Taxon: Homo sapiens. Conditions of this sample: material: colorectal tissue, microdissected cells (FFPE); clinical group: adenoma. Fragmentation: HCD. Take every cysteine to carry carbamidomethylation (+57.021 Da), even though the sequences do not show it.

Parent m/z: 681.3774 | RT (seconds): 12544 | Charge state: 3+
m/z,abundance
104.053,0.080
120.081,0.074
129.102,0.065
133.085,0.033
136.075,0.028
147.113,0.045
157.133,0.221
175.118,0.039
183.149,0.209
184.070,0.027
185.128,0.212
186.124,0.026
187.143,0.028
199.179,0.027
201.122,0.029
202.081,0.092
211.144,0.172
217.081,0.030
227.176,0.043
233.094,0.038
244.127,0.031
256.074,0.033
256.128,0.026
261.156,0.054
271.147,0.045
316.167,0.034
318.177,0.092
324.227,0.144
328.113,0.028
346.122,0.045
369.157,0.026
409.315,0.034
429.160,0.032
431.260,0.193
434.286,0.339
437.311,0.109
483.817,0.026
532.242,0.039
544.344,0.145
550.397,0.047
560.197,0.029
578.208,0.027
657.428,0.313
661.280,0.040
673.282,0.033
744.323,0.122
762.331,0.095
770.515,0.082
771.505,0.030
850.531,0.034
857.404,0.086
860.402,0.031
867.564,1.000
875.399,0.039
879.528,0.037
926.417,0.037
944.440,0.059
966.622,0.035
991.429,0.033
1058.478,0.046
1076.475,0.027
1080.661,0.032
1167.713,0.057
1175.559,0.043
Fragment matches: 867.564 y8; 434.286 y8(2+); 657.428 y6; 157.133 a2; 185.128 b2; 183.149 int PI-CO; 431.260 y4; 211.144 int PI; 544.344 y5; 324.227 int PIL; 744.323 b7-H2O; 437.311 int PILI; 762.331 b7; 202.081 int SN; 318.177 y3; 857.404 b8-H2O; 770.515 y7; 104.053 imm. M; 129.102 y1-H2O; 944.440 b9-H2O; 1167.713 y11; 261.156 y2; 550.397 int PILIL; 1058.478 b10-H2O; 147.113 y1; 346.122 int TDE; 227.176 int IL; 1175.559 b11; 661.280 b6; 532.242 b5; 233.094 int MT; 966.622 y9; 316.167 b3; 850.531 y8-NH3; 244.127 y2-NH3; 217.081 int TD; 201.122 int IS; 328.113 int TDE-H2O; 184.070 int SN-H2O; 199.179 int IL-CO; 483.817 y9(2+)
Putative peptide: ALMTDETISNVPILILGNK
Probability correct: 99%
Modified residues: none; Formula: C90H156N22O29S; Mass error: -1.3 ppm; Intensity explained: 86%; Source protein: Small COPII coat GTPase SAR1A (SAR1A, Q9NR31); Position in protein: 117-135; Protein's organism: Homo sapiens; Order not shown by the fragments: A1-L2, T4-D5, S9-N10